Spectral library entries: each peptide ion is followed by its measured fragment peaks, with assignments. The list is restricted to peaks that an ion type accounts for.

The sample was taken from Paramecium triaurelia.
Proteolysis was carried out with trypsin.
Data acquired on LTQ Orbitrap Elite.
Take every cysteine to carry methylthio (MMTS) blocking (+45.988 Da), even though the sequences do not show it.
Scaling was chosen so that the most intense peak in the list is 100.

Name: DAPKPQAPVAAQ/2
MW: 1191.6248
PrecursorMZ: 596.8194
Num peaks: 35
101.07 4 Q immonium
130.05 30 y1-NH3
147.08 100 y1
159.08 10 a2
187.07 8 b2
197.13 4 PV internal
201.09 15 y2-NH3
218.11 72 y2
226.15 21 PK internal
268.16 12 APV internal
284.12 2 b3
289.15 20 y3
339.20 9 APVA internal
354.69 10 b7²⁺
394.21 4 b4-H2O
403.21 45 b8²⁺
452.75 27 b9²⁺
479.75 2 b10-NH3²⁺
485.27 20 y5
488.27 17 b10²⁺
503.79 15 y10²⁺
522.30 28 PKPQA internal
556.31 4 y6
637.33 5 b6
708.37 57 b7
781.42 7 y8
805.42 2 b8
876.49 6 a9
904.49 45 b9
909.51 2 y9
947.53 6 a10
975.53 43 b10
1006.57 9 y10
1018.57 6 a11
1046.56 36 b11
Conf.: 0.99

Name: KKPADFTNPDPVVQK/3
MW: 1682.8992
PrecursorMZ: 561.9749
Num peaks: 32
120.08 25 F immonium
129.10 26 b2²⁺
147.11 13 y1
185.09 8 PD-CO internal
213.09 27 PD internal
228.13 4 VQ internal
275.17 12 y2
284.12 8 PAD internal
285.68 10 y5²⁺
296.20 4 PVV internal
344.19 3 b6²⁺
374.24 18 y3
385.71 5 b7-H2O²⁺
391.72 40 y7²⁺
409.21 6 PDPV internal
443.23 10 b8-NH3²⁺
451.74 11 b8²⁺
508.28 7 PDPVV internal
532.24 5 PADFT internal
549.27 6 b10-NH3²⁺
557.78 7 b10²⁺
570.36 100 y5
636.33 6 PDPVVQ internal
646.28 9 PADFTN internal
685.39 15 y6
687.38 8 b6
770.42 7 b7-H2O
782.44 74 y7
788.43 14 b7
885.44 16 b8-NH3
896.49 11 y8
902.47 27 b8
Conf.: 0.99